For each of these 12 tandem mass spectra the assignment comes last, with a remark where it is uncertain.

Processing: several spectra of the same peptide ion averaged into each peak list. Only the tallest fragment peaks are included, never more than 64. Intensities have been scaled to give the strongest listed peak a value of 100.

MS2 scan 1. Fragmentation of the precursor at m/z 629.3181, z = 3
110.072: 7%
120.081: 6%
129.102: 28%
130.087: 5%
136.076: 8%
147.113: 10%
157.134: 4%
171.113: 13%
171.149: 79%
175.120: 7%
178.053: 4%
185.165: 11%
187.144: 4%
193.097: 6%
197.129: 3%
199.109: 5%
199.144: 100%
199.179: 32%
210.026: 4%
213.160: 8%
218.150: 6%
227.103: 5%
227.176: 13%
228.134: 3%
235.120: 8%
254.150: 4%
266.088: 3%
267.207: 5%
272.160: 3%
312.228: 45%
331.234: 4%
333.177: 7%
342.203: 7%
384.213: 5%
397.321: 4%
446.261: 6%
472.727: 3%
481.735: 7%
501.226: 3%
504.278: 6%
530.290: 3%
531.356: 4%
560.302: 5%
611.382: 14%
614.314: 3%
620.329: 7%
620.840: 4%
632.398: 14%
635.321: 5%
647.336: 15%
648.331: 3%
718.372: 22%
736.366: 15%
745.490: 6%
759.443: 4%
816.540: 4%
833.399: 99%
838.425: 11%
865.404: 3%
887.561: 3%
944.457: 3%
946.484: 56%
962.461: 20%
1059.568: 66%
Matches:
#1 GYKLTLTM(ox)PETMSIER (fairly confident)
Peak identities:
y8: 962.461
y6: 736.366
imm Y: 136.076
y1: 175.120
y8^2+: 481.735
y4: 504.278
a2: 193.097
y5: 635.321
b7-18: 759.443
y8-18^2+: 472.727
y8-18: 944.457
y7: 865.404

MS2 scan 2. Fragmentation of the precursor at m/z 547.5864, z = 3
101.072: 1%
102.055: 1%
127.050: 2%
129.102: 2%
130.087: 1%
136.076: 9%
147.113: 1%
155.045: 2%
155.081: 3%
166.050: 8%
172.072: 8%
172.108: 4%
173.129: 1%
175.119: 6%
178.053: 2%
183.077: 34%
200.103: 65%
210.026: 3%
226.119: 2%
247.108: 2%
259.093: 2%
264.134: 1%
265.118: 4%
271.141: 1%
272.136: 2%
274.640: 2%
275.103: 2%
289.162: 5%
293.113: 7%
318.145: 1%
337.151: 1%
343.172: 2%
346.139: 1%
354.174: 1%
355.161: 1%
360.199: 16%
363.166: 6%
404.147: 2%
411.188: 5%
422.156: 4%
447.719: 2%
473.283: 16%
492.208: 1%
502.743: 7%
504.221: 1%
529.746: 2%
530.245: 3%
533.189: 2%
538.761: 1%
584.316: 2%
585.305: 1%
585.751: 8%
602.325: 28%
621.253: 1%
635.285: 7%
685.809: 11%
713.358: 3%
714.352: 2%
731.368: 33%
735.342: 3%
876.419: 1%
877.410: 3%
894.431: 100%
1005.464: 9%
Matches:
#1 GNVTVYADSADGC(cam)RR (fairly confident)
Peak identities:
y12^2+: 685.809
imm Y: 136.076
y10^2+: 585.751
b2: 172.072
y11^2+: 635.285
y1: 175.119
y7^2+: 411.188
y13^2+: 735.342
y4^2+: 274.640
b2-17: 155.045
y9^2+: 504.221
b3: 271.141
b4-17: 355.161
b4-18: 354.174

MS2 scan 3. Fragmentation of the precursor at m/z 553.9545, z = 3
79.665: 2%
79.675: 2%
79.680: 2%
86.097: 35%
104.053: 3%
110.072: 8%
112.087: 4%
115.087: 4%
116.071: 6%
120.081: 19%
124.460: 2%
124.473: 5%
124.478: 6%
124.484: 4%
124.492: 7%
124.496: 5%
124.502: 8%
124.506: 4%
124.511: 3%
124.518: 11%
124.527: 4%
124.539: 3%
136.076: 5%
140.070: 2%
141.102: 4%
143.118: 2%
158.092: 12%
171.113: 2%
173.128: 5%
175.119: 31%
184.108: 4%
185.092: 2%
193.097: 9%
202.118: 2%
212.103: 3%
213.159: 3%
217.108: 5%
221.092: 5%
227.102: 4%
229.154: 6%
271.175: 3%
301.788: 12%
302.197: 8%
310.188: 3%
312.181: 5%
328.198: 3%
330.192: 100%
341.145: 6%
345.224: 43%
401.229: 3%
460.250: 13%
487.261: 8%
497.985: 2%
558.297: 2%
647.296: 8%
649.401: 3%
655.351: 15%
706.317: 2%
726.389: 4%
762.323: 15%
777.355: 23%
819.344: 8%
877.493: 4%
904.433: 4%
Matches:
#1 GYLPENLFAPAPQSR (fairly confident)
Peak identities:
imm L/I: 86.097
y1: 175.119
imm F: 120.081
y6: 655.351
y1-17: 158.092
a2: 193.097
y4: 487.261
internal-PEN: 341.145
imm Y: 136.076
b2: 221.092
y7: 726.389
imm R-17: 112.087
y5: 558.297

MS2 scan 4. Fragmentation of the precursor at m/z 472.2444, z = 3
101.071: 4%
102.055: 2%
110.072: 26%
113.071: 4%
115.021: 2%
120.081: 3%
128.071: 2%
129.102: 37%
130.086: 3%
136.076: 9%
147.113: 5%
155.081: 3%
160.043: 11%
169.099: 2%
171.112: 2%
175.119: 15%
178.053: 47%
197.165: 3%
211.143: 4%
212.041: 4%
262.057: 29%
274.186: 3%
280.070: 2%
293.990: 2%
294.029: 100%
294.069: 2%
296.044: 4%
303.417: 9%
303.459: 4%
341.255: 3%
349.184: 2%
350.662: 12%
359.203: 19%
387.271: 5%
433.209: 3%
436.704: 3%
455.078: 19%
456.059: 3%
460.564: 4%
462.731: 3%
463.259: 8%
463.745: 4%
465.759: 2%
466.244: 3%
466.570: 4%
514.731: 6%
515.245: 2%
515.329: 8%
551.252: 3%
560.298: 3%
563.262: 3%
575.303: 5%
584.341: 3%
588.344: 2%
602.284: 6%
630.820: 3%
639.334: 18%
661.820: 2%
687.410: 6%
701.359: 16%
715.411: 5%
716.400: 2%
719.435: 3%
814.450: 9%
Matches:
#1 HQRYDAEQIVR (confident)
Peak identities:
imm H: 110.072
y10^2+: 639.334
y1: 175.119
b5^2+: 350.662
imm Y: 136.076
y4: 515.329
b8^2+: 514.731
y9^2+: 575.303
y3: 387.271
y6: 715.411
imm Q: 101.071
p-17^3+: 466.570
p-18^3+: 466.244
y2: 274.186
internal-QRYD: 563.262
y10-17^2+: 630.820
imm E: 102.055

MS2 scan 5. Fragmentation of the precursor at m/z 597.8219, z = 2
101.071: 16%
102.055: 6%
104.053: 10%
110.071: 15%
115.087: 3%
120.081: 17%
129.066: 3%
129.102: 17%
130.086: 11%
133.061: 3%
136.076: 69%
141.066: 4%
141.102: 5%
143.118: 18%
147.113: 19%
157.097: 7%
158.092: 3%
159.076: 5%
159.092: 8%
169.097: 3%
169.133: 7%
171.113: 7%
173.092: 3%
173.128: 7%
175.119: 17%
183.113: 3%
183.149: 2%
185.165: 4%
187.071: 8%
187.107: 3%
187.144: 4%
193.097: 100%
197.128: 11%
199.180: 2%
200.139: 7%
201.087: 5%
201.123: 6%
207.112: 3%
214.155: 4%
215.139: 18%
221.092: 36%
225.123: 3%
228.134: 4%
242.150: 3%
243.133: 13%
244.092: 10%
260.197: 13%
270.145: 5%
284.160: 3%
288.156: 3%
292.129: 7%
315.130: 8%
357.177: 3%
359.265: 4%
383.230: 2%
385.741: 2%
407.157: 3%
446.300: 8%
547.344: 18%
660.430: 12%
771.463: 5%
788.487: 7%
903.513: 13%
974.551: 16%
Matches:
#1 GYADQITSVLK (confident)
Peak identities:
a2: 193.097
imm Y: 136.076
b2: 221.092
y1: 147.113
internal-IT: 215.139
y5: 547.344
y1-18: 129.102
imm Q: 101.071
y9: 974.551
y8: 903.513
y2: 260.197
y6: 660.430
internal-IT-18: 197.128
y1-17: 130.086
internal-DQ: 244.092
internal-ADQ: 315.130
y4: 446.300
internal-AD: 187.071
b3: 292.129
y7: 788.487
internal-TSV-18: 270.145
y7-17: 771.463
internal-AD-28: 159.076
internal-IT-28: 187.144
y3: 359.265
internal-QI-28: 214.155
internal-TSV: 288.156
internal-DQI: 357.177
internal-QI: 242.150
b4: 407.157
internal-SV: 187.107
internal-SV-18: 169.097
y7-18^2+: 385.741

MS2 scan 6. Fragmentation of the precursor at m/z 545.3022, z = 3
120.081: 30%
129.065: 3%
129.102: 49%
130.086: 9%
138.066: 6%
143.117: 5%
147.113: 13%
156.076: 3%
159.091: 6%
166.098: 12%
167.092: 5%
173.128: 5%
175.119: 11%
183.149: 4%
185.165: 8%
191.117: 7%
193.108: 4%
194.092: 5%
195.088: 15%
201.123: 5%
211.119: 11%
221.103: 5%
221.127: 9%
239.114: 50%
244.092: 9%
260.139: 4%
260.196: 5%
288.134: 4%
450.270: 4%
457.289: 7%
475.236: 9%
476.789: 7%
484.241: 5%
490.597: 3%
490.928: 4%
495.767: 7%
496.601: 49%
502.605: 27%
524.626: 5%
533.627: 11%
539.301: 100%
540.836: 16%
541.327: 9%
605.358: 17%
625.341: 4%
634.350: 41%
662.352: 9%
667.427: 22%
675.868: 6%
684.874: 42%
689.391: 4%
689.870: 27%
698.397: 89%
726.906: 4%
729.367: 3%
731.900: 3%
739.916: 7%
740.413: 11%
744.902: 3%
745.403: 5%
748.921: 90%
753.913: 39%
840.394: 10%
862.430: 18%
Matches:
#1 HTWESIGRPLPGRK (confident)
Peak identities:
p-18^3+: 539.301
y13^2+: 748.921
y12^2+: 698.397
b2: 239.114
y1-18: 129.102
y6: 667.427
y11^2+: 605.358
y10^2+: 540.836
y1: 147.113
a2: 211.119
y13-17^2+: 740.413
b8-18^2+: 475.236
y1-17: 130.086
y4: 457.289
y13-18^2+: 739.916
imm W: 159.091
b8^2+: 484.241
internal-SI-28: 173.128
internal-SI: 201.123
b2-18: 221.103
internal-TW: 288.134
internal-TW-28: 260.139
y12-18^2+: 689.391

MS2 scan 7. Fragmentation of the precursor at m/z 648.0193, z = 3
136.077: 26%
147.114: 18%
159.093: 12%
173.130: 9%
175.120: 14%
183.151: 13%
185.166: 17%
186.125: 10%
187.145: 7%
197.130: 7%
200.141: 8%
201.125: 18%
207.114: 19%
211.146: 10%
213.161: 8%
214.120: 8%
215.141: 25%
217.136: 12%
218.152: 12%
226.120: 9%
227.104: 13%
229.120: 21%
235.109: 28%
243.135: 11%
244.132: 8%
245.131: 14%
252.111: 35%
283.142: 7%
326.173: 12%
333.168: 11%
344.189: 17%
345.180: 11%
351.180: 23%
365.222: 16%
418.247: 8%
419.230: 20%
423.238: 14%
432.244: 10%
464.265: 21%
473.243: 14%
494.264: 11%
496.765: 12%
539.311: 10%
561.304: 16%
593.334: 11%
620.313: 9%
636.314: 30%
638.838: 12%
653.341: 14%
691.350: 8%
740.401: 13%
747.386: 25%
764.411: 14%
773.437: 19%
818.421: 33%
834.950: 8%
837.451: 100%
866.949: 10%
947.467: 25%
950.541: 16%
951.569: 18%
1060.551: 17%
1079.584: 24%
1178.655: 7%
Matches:
#1 HNVIGDKVELPFVEFAK (confident)
Peak identities:
y7: 837.451
b2: 252.111
b6: 636.314
internal-EL-28: 215.141
b7-17: 747.386
y9: 1079.584
b3: 351.180
internal-VE: 229.120
b4: 464.265
y7^2+: 419.230
y1: 147.114
y2-17: 201.125
internal-VI-28: 185.166
y8: 950.541
y3: 365.222
internal-PF: 245.131
b7: 764.411
b8-18^2+: 423.238
internal-PFVE: 473.243
internal-LP-28: 183.151
y6: 740.401
y2: 218.152
internal-PF-28: 217.136
b9^2+: 496.765
y4: 494.264
b3-18: 333.168
internal-EL: 243.135
y5: 593.334
b8^2+: 432.244
internal-LP: 211.146
internal-NV-28: 186.125
internal-PFVEF: 620.313
internal-NV: 214.120
internal-DK: 244.132
internal-PFVEFA: 691.350
y2-18: 200.141
internal-VI: 213.161
y10: 1178.655

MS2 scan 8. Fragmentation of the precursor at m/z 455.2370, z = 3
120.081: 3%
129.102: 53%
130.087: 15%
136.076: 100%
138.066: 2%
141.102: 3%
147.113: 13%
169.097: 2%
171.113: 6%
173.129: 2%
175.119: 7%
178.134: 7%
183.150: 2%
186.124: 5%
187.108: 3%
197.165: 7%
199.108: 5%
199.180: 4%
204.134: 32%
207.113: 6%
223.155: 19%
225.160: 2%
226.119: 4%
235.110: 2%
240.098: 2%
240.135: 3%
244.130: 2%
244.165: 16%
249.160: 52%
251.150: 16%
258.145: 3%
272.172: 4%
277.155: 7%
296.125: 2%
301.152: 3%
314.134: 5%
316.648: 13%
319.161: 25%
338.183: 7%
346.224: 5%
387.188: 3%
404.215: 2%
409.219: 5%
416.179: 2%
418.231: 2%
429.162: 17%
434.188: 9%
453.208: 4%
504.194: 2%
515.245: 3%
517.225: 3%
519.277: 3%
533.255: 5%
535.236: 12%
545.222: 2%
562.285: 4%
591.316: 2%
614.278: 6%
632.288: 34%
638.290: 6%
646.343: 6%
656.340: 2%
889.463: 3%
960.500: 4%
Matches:
#1 HLLGEGTHTVN(deam)GK (confident)
Peak identities:
y1-18: 129.102
y2: 204.134
y3: 319.161
a2: 223.155
b2: 251.150
y1-17: 130.087
y1: 147.113
internal-HTV: 338.183
y2-18: 186.124
b3-18: 346.224
internal-HTVN(deam): 453.208
y3-18: 301.152
y5: 519.277
y2-17: 187.108
y6: 656.340
y4: 418.231

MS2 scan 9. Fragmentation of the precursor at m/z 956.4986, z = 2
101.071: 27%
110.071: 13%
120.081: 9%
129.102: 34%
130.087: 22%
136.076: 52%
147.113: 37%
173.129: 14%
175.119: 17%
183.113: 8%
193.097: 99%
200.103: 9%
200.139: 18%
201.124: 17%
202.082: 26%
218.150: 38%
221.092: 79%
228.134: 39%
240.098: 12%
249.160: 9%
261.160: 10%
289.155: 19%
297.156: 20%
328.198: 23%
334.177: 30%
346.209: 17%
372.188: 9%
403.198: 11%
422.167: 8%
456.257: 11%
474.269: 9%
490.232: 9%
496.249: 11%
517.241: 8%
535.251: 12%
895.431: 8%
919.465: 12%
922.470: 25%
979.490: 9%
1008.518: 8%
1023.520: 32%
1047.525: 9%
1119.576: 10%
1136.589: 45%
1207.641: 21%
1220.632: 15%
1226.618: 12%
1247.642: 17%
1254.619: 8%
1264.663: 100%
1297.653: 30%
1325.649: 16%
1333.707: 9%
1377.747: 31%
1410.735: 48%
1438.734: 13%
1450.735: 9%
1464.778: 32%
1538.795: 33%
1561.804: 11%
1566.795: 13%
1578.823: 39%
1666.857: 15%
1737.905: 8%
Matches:
#1 GYINSLGALTGGQALQQAK + a sodium ion in place of a proton (+21.982 Da) (site open) (confident)
Peak identities:
y13: 1264.663
a2: 193.097
b2: 221.092
imm Y: 136.076
y16: 1578.823
internal-IN: 228.134
y10: 1023.520
y15: 1464.778
y14: 1377.747
b3: 334.177
imm Q: 101.071
internal-NS: 202.082
y9: 922.470
y12: 1207.641
internal-IN-28: 200.139
y13-17: 1247.642
internal-SL: 201.124
internal-SL-28: 173.129
b5: 535.251
y4: 496.249
y16-17: 1561.804
y11-17: 1119.576
internal-NSLG: 372.188
internal-QA: 200.103
internal-SL-18: 183.113
b5-18: 517.241

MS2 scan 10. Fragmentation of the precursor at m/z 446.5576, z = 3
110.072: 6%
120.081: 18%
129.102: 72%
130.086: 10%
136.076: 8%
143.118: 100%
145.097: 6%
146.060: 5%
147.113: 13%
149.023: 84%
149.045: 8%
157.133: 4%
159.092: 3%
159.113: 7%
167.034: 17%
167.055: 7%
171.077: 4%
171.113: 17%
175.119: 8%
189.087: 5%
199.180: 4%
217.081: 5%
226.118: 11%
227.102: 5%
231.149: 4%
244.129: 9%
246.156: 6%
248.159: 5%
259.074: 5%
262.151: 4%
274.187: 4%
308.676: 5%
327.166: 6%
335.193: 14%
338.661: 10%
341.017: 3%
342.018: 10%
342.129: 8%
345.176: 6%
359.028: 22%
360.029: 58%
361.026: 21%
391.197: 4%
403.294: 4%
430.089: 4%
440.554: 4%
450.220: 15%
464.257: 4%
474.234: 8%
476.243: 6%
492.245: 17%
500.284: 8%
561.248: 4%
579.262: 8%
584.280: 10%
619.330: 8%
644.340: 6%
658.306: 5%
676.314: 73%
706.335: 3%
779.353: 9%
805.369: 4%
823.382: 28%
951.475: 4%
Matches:
#1 GLTDKFPEDSTK (confident)
Peak identities:
a2: 143.118
y6: 676.314
y1-18: 129.102
y7: 823.382
imm F: 120.081
internal-TDKF: 492.245
b2: 171.113
y4: 450.220
y3: 335.193
y1: 147.113
y6^2+: 338.661
y1-17: 130.086
y10^2+: 584.280
internal-DK: 244.129
internal-PED: 342.129
y5: 579.262
b6-18: 644.340
internal-TDK-18: 327.166
y8^2+: 476.243
internal-TDK: 345.176
internal-ST: 189.087
y2: 248.159
y6-18: 658.306
internal-PE: 227.102
internal-TD: 217.081
internal-ST-18: 171.077
internal-DKF: 391.197
y7-18: 805.369
y5-18: 561.248
y8: 951.475
p-18^3+: 440.554

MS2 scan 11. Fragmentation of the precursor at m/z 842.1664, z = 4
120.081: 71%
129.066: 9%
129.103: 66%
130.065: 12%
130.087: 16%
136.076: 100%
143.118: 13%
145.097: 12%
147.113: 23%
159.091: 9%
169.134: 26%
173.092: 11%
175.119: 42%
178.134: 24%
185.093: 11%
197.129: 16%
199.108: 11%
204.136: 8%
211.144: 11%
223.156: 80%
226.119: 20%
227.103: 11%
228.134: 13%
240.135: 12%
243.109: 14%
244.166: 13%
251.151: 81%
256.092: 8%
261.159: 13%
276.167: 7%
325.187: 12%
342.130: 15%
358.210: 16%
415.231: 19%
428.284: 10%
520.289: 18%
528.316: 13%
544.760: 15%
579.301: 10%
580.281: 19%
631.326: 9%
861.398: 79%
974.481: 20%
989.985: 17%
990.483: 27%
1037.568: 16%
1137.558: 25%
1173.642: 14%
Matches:
#1 HLPDEFDDYVANPKPN(deam)GYQSIHTVVLGPGGK (leaning)
#2 HLPDEFDDYVAN(deam)PKPNGYQSIHTVVLGPGGK (doubtful)
The fragments leave the site open.
Peak identities (first sequence):
imm Y: 136.076
b2: 251.151
a2: 223.156
b15-17^2+: 861.398
imm F: 120.081
y1-18: 129.103
y1: 147.113
y5: 415.231
b15^3+: 580.281
y1-17: 130.087
y4: 358.210
internal-PDE: 342.130
y3: 261.159
y6: 528.316
internal-LGPG: 325.187
internal-LP: 211.144
y2: 204.136

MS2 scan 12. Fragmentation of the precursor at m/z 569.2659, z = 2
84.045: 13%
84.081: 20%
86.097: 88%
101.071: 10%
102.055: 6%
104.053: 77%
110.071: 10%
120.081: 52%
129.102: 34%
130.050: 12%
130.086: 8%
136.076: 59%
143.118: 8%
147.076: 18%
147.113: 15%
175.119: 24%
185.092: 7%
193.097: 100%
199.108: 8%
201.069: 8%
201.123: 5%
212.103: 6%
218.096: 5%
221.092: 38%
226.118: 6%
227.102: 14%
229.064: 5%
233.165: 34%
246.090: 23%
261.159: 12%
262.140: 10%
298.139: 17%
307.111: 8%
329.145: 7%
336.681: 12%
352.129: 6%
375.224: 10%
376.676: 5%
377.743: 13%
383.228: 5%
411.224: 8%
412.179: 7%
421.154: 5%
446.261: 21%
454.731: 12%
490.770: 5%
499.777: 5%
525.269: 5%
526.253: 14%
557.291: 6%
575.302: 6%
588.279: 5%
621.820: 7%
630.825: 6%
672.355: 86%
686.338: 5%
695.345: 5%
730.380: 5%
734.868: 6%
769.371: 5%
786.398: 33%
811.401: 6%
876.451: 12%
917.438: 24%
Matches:
#1 GYMNPEALDK (confident)
Peak identities:
a2: 193.097
imm L/I: 86.097
y6: 672.355
imm M: 104.053
imm Y: 136.076
b2: 221.092
y1-18: 129.102
y7: 786.398
y8: 917.438
internal-MN: 246.090
y4: 446.261
imm K-17: 84.081
internal-PEA: 298.139
y1: 147.113
internal-PE: 227.102
internal-PEALD: 526.253
imm E-18: 84.045
y6^2+: 336.681
y2: 262.140
y3: 375.224
internal-PEAL: 411.224
y1-17: 130.086
internal-PE-28: 199.108
internal-NPEA: 412.179
b3: 352.129
imm E: 102.055
y5: 575.302
y5-18: 557.291
internal-NP: 212.103
internal-MN-28: 218.096
y7-17: 769.371

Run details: The sample was sourced from Escherichia coli. Fragmented using HCD.